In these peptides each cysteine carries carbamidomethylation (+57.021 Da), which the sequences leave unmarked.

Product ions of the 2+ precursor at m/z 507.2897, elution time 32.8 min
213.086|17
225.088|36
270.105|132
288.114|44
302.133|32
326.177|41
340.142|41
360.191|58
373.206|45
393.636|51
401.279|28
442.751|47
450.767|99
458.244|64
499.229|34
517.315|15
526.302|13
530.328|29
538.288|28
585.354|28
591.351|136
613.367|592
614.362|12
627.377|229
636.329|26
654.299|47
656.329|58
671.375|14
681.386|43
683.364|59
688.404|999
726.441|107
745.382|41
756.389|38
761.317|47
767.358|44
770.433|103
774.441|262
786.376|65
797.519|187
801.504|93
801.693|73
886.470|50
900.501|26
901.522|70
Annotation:
591.35: y5
688.40: y6 +P
801.50: y7 +L
213.09: b2 +DP
326.18: b3 +L
671.38: y6-NH3
Match: DPLPAVVFR
Confidence: 80%
Alternatives: none
Neutral mass: 1012.565 Da

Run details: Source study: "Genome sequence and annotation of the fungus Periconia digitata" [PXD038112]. Sampled organism(s): Periconia digitata. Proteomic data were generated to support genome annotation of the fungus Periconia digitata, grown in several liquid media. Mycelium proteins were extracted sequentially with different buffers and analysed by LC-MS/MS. Experimental condition: strain: Y3 (CNCM I-4278); material: mycelium. The protease used was trypsin. Instrument used: timsTOF Pro.